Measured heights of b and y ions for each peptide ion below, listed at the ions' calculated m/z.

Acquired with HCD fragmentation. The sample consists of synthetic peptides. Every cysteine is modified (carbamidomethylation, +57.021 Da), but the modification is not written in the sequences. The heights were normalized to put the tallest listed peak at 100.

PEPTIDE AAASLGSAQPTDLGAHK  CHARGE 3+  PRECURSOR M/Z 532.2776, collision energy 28
[143.08:46] <b2>
[147.11:6] <y1>
[214.12:19] <b3>
[284.17:4] <y2>
[301.15:12] <b4>
[355.21:2] <y3>
[412.23:7] <y4>
[414.23:6] <b5>
[419.72:28] <y8^2+>
[471.26:2] <b6>
[483.75:4] <y9^2+>
[519.27:5] <y10^2+>
[525.31:8] <y5>
[558.29:2] <b7>
[562.79:9] <y11^2+>
[591.30:63] <y12^2+>
[629.33:3] <b8>
[640.34:8] <y6>
[647.84:32] <y13^2+>
[691.36:40] <y14^2+>
[726.88:47] <y15^2+>
[741.39:6] <y7>
[757.38:2] <b9>
[762.39:8] <y16^2+>
[838.44:100] <y8>
[966.50:6] <y9>
[1037.54:4] <y10>
[1124.57:2] <y11>
[1181.59:5] <y12>

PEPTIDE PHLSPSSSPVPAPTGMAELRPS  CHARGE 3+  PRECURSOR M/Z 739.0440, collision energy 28
[203.10:9] <y2>
[235.12:14] <b2>
[266.65:1] <b5^2+>
[348.20:4] <b3>
[397.20:4] <b8^2+>
[402.21:1] <y7^2+>
[430.72:1] <y8^2+>
[435.24:9] <b4>
[445.72:11] <b9^2+>
[472.29:12] <y4>
[481.24:4] <y9^2+>
[495.26:7] <b10^2+>
[529.77:100] <y10^2+>
[532.29:1] <b5>
[543.78:9] <b11^2+>
[565.29:10] <y11^2+>
[579.30:5] <b12^2+>
[601.33:11] <y5>
[613.81:37] <y12^2+>
[619.32:4] <b6>
[627.83:1] <b13^2+>
[672.37:20] <y6>
[706.35:5] <b7>
[706.86:2] <b15^2+>
[793.38:34] <b8>
[803.41:9] <y7>
[860.43:29] <y8>
[872.42:3] <b18^2+>
[890.44:4] <b9>
[961.48:29] <y9>
[989.51:68] <b10>
[1007.01:2] <b20^2+>
[1058.53:64] <y10>
[1059.54:35] <y21^2+>
[1129.57:13] <y11>
[1157.59:20] <b12>
[1226.62:46] <y12>
[1325.69:1] <y13>
[1422.74:1] <y14>

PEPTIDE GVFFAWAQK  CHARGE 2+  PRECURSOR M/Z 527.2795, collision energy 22
[147.11:7] <y1>
[157.10:25] <b2>
[275.17:3] <y2>
[302.17:1] <y5^2+>
[304.17:27] <b3>
[346.21:8] <y3>
[375.70:2] <y6^2+>
[449.23:100] <y7^2+>
[451.23:5] <b4>
[498.77:1] <y8^2+>
[522.27:7] <b5>
[532.29:21] <y4>
[603.32:46] <y5>
[708.35:3] <b6>
[750.39:49] <y6>
[779.39:2] <b7>
[897.46:54] <y7>
[907.45:2] <b8>

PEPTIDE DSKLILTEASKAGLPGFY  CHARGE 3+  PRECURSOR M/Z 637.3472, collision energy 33
[182.08:100] <y1>
[203.07:2] <b2>
[329.15:26] <y2>
[331.16:11] <b3>
[335.71:1] <b6^2+>
[386.17:3] <y3>
[386.23:1] <b7^2+>
[444.25:29] <b4>
[450.76:1] <b8^2+>
[483.22:34] <y4>
[486.27:1] <b9^2+>
[529.79:1] <b10^2+>
[557.33:23] <b5>
[596.31:1] <y5>
[629.36:2] <b12^2+>
[657.87:3] <b13^2+>
[670.41:10] <b6>
[714.41:3] <b14^2+>
[724.37:1] <y7>
[771.46:4] <b7>
[791.45:4] <b16^2+>
[852.46:1] <y8>
[854.49:1] <y16^2+>
[864.98:1] <b17^2+>
[900.50:3] <b8>
[939.49:2] <y9>
[971.54:3] <b9>
[1010.53:1] <y10>
[1058.57:2] <b10>
[1257.70:1] <b12>

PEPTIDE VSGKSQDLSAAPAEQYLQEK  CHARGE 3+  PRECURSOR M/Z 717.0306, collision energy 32
[147.11:8] <y1>
[187.11:17] <b2>
[244.13:1] <b3>
[259.15:1] <y4^2+>
[276.16:12] <y2>
[351.67:9] <b7^2+>
[372.22:3] <b4>
[404.21:18] <y3>
[408.22:10] <b8^2+>
[451.73:19] <b9^2+>
[459.26:3] <b5>
[469.23:4] <y7^2+>
[487.25:9] <b10^2+>
[517.30:24] <y4>
[522.77:3] <b11^2+>
[553.28:100] <y9^2+>
[587.31:4] <b6>
[588.80:10] <y10^2+>
[671.34:1] <b14^2+>
[680.36:21] <y5>
[702.34:34] <b7>
[808.42:14] <y6>
[815.43:9] <b8>
[889.43:1] <y16^2+>
[902.46:8] <b9>
[937.46:24] <y7>
[937.47:24] <b18^2+>
[973.49:10] <b10>
[1008.50:21] <y8>
[1044.53:13] <b11>
[1105.55:86] <y9>
[1176.59:8] <y10>
[1247.63:3] <y11>
[1334.66:3] <y12>

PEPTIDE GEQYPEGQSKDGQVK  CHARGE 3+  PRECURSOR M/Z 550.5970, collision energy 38
[147.11:29] <y1>
[187.07:50] <b2>
[216.13:6] <y4^2+>
[246.18:16] <y2>
[315.13:33] <b3>
[374.24:1] <y3>
[381.21:2] <y7^2+>
[431.26:29] <y4>
[473.75:22] <y9^2+>
[478.19:2] <b4>
[538.27:24] <y10^2+>
[546.29:22] <y5>
[575.25:2] <b5>
[586.80:100] <y11^2+>
[668.33:14] <y12^2+>
[674.38:12] <y6>
[704.29:1] <b6>
[761.42:29] <y7>
[889.47:4] <y8>
[946.50:39] <y9>
[1075.54:18] <y10>
[1172.59:14] <y11>

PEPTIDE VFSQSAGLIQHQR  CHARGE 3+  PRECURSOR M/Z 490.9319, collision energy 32
[175.12:24] <y1>
[220.62:2] <y3^2+>
[247.14:44] <b2>
[284.65:3] <y4^2+>
[303.18:34] <y2>
[334.18:3] <b3>
[397.74:9] <y6^2+>
[426.25:29] <y7^2+>
[440.24:67] <y3>
[461.76:32] <y8^2+>
[505.28:68] <y9^2+>
[568.30:100] <y4>
[569.31:36] <y10^2+>
[612.83:91] <y11^2+>
[681.38:96] <y5>
[686.36:31] <y12^2+>
[794.46:25] <y6>
[851.48:99] <y7>
[922.52:49] <y8>
[1009.55:97] <y9>
[1137.61:3] <y10>

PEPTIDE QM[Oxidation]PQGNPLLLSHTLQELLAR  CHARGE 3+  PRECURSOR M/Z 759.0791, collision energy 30
[175.12:9] <y1>
[276.10:81] <b2>
[472.32:6] <y4>
[540.81:9] <y9^2+>
[802.48:17] <y14^2+>
[842.51:10] <y7>
[888.01:17] <y16^2+>
[943.56:18] <y8>
[952.04:8] <y17^2+>
[1000.57:100] <y18^2+>
[1080.62:13] <y9>
[1167.65:20] <y10>
[1280.73:14] <y11>
[1393.82:7] <y12>
[1603.95:7] <y14>

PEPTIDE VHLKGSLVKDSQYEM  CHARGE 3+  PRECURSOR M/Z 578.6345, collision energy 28
[150.06:100] <y1>
[237.13:45] <b2>
[279.10:15] <y2>
[350.22:23] <b3>
[368.23:4] <b7^2+>
[417.76:6] <b8^2+>
[442.16:5] <y3>
[478.31:4] <b4>
[481.81:4] <b9^2+>
[535.34:3] <b5>
[539.32:8] <b10^2+>
[582.84:6] <b11^2+>
[622.37:2] <b6>
[646.87:75] <b12^2+>
[728.40:82] <b13^2+>
[735.45:10] <b7>
[749.38:6] <y13^2+>
[792.92:67] <b14^2+>
[817.91:2] <y14^2+>
[834.52:28] <b8>
[900.38:4] <y7>
[962.61:3] <b9>
[999.45:2] <y8>
[1077.64:1] <b10>

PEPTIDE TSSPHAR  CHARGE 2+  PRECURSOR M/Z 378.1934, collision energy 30
[175.12:41] <y1>
[189.09:17] <b2>
[240.64:68] <y4^2+>
[246.16:17] <y2>
[284.15:26] <y5^2+>
[327.67:15] <y6^2+>
[383.21:36] <y3>
[480.27:100] <y4>
[567.30:61] <y5>
[654.33:26] <y6>

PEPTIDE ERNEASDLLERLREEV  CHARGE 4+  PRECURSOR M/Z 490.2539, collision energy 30
[118.09:3] <y1>
[265.12:4] <b4^2+>
[300.64:3] <b5^2+>
[400.19:6] <b3>
[401.23:3] <y6^2+>
[465.75:4] <y7^2+>
[522.30:26] <y8^2+>
[529.24:28] <b4>
[578.84:37] <y9^2+>
[600.27:9] <b5>
[636.35:43] <y10^2+>
[679.87:100] <y11^2+>
[715.39:11] <y12^2+>
[802.33:3] <b7>

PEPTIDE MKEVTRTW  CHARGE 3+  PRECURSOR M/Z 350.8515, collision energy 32
[205.10:24] <y1>
[260.14:18] <b2>
[306.14:28] <y2>
[389.19:17] <b3>
[462.25:57] <y3>
[563.29:100] <y4>
[662.36:62] <y5>
[745.40:10] <b6>
[791.40:46] <y6>

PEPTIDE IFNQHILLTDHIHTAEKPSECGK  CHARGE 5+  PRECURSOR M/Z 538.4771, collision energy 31
[147.11:26] <y1>
[204.13:10] <y2>
[261.16:18] <b2>
[320.66:6] <b5^2+>
[339.15:92] <y6^2+>
[364.16:13] <y3>
[375.20:3] <b3>
[377.21:4] <b6^2+>
[403.20:12] <y7^2+>
[415.20:13] <y11^3+>
[433.75:5] <b7^2+>
[498.58:32] <y13^3+>
[503.24:4] <y9^2+>
[536.92:9] <y14^3+>
[553.76:15] <y10^2+>
[570.60:13] <y15^3+>
[580.24:20] <y5>
[608.30:85] <y16^3+>
[622.29:56] <y11^2+>
[628.66:6] <b16^3+>
[640.32:82] <b5>
[645.99:28] <y17^3+>
[666.86:7] <b11^2+>
[677.29:100] <y6>
[678.83:16] <y12^2+>
[683.69:20] <y18^3+>
[729.37:43] <y19^3+>
[747.36:12] <y13^2+>
[753.40:13] <b6>
[804.88:9] <y14^2+>
[805.39:15] <y7>
[855.40:26] <y15^2+>
[866.49:7] <b7>
[911.94:12] <y16^2+>
[968.48:13] <y17^2+>
[1106.51:5] <y10>